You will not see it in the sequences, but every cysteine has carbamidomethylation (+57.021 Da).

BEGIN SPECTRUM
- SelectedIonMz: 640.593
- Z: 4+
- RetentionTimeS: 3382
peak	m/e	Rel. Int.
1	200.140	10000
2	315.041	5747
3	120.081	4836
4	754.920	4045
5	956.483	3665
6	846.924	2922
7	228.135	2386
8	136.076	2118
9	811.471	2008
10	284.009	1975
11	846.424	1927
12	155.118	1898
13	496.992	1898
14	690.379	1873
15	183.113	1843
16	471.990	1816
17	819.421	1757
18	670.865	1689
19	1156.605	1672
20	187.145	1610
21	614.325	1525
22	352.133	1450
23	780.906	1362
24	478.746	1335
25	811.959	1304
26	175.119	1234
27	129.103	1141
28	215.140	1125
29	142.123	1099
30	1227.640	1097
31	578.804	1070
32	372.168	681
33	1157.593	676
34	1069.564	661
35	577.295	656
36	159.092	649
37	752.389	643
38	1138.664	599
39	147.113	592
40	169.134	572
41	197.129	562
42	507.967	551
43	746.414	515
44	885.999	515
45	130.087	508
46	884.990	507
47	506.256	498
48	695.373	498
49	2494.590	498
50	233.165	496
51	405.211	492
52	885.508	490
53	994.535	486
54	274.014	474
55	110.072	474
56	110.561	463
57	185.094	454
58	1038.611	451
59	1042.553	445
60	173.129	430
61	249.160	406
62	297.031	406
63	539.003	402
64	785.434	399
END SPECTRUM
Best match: LALVDKN[Deamidated]IMGYIASLHELATTER (secure, 98%)
Modifications: deamidation on N7
Matched intensity: 34%
Protein match: Alsin (ALS2, Q96Q42)
Location: 681-703
Residues whose order the peaks leave open: L1-I8, T21-E22
Interpreted peaks: {"956.483": "y8", "846.924": "y15 2+ isotope", "136.076": "Imm-Y", "846.424": "y15 2+", "690.379": "y6", "819.421": "y7", "670.865": "y12 2+", "1156.605": "y10", "614.325": "y11 2+", "352.133": "internal-MGY", "780.906": "y14 2+", "478.746": "y8 2+", "175.119": "y1", "1227.640": "y11", "578.804": "y10 2+", "1069.564": "y9", "577.295": "y5", "752.389": "y13 2+", "506.256": "y4", "405.211": "y3", "110.072": "Imm-H"}

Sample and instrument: The biological source of the sample is Homo sapiens. Fragmented by HCD.